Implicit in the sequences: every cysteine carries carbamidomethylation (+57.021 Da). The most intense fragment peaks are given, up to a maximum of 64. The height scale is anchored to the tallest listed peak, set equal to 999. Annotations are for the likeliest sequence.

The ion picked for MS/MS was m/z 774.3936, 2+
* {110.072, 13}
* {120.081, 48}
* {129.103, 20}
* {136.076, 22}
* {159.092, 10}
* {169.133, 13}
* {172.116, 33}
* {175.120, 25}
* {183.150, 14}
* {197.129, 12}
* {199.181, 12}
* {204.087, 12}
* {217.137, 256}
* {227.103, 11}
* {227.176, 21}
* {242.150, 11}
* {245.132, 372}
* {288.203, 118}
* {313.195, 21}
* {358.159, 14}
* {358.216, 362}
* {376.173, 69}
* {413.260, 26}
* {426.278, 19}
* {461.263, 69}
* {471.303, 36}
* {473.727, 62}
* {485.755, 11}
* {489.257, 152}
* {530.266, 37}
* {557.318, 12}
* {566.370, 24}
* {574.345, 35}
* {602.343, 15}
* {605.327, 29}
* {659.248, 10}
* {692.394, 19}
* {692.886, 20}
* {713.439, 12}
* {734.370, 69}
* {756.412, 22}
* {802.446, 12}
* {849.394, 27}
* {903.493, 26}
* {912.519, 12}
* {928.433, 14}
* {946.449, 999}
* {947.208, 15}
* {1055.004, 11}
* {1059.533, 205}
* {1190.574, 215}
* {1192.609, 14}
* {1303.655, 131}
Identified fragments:
175.120,y1
288.203,y2
605.327,y5
734.370,y6
849.394,y7
946.449,y8
473.727,y8^2
1059.533,y9
530.266,y9^2
1190.574,y10
1303.655,y11
245.132,b2
358.216,b3
489.257,b4
602.343,b5
928.433,y8-H2O
217.137,a2
461.263,a4
574.345,a5
199.181,internal II-CO
227.176,internal II
471.303,internal IIML
659.248,internal PDETTD
Top hit: MIIMLPDETTDLR
Assignment confidence: 0.99
Also possible: none found
Modifications: none
Calculated monoisotopic mass: 1546.7735 Da
Mass error: -0.6 ppm
Bonds covered: 9 of 12
Source protein: Serpin B6 (SERPINB6, P35237)
Residues: 230-242
Protein's organism: Homo sapiens
Measured neutral mass: 1546.773 Da
Cleavage: one end was not made by the enzyme
Residues whose order the peaks leave open: M1-I2, T9-D11

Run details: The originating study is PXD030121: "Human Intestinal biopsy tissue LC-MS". The sample comes from Homo sapiens. Proteins were digested with trypsin. Fragmentation by HCD; spectra measured on Orbitrap Exploris 480.